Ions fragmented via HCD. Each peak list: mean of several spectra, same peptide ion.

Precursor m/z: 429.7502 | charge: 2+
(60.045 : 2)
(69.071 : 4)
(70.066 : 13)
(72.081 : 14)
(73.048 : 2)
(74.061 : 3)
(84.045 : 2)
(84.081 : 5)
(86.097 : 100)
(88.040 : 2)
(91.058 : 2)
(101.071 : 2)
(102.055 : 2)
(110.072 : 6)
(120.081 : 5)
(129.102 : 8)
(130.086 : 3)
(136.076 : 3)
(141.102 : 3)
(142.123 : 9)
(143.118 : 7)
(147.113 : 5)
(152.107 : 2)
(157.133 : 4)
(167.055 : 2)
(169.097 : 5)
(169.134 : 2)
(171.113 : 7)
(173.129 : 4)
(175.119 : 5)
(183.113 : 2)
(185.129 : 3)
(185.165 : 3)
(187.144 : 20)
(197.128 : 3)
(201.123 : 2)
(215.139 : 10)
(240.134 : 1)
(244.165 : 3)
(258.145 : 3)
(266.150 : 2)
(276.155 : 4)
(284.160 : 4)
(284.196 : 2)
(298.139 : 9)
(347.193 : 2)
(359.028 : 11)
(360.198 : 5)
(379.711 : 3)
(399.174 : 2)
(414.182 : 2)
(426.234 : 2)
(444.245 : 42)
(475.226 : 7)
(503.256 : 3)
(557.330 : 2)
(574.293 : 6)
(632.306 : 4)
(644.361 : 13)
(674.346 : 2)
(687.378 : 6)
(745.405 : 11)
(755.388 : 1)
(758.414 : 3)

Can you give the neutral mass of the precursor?
By the relation M = (m/z − 1.00728) × 2, M is 857.486 Da.

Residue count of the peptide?
Peptide length = 8 residues.

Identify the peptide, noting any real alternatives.
ITSIPAEK (0.99)

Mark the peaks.
60.05 = imm(S), 70.07 = imm(P), 74.06 = imm(T), 84.05 = imm(E-H2O), 84.08 = imm(K-NH3), 86.10 = imm(L/I), 102.06 = imm(E), 129.10 = y1-H2O, 130.09 = y1-NH3, 141.10 = int PA-CO, 147.11 = y1, 169.10 = int PA, 173.13 = int SI-CO, 183.11 = int SI-H2O, 187.14 = a2, 197.13 = b2-H2O, 201.12 = int SI, 215.14 = b2, 258.15 = y2-H2O, 276.16 = y2, 284.16 = b3-H2O, 298.14 = int PAE, 347.19 = y3, 426.23 = y4-H2O, 444.25 = y4, 557.33 = y5, 644.36 = y6, 745.41 = y7

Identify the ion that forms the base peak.
That's imm(L/I) at m/z 86.097, in other words the immonium ion of leucine or isoleucine.

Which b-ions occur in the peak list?
b2.

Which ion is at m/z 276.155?
m/z 276.155: y2, the last 2 residues (EK), charge 1+.

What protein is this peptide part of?
Probable dimethyl sulfoxide reductase chain YnfF (ynfF, P77783), residues 348 to 355.